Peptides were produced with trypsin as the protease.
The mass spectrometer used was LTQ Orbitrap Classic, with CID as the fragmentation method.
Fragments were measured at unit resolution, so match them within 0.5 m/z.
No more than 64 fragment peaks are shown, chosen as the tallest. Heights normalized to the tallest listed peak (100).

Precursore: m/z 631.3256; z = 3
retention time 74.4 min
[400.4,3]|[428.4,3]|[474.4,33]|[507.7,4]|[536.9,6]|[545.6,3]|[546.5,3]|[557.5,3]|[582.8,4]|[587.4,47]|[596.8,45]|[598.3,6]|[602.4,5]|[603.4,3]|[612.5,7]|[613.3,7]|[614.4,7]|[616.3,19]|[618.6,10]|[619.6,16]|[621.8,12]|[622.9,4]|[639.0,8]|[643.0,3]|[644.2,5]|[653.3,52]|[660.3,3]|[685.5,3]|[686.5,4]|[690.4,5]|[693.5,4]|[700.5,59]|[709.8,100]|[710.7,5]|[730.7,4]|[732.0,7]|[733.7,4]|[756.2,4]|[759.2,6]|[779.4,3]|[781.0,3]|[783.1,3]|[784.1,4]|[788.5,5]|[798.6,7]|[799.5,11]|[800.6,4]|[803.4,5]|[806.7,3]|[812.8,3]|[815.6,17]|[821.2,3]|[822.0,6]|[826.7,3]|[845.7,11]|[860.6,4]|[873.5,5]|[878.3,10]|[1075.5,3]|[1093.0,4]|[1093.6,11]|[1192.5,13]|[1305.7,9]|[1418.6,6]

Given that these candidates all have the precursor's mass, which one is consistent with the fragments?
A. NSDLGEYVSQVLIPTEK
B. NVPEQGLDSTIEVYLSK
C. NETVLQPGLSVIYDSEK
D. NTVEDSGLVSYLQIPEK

Select A (NSDLGEYVSQVLIPTEK). Match counts for b and y ions: 18 for A, 0 for B, 2 for C and 1 for D.

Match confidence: 0.99
Labelled peaks: b13²⁺ 709.8 | y6 700.5 | b12²⁺ 653.3 | y5 587.4 | b11²⁺ 596.8 | y4 474.4 | b6 616.3 | b11 1192.5 | y7 799.5 | y15²⁺ 845.7 | b10 1093.6 | b8 878.3 | b12 1305.7 | y11²⁺ 639.0 | y13²⁺ 732.0 | b6-H2O 598.3 | b16²⁺ 873.5 | y14²⁺ 788.5 | y7 M+1 800.6 | b7 779.4 | y10²⁺ 557.5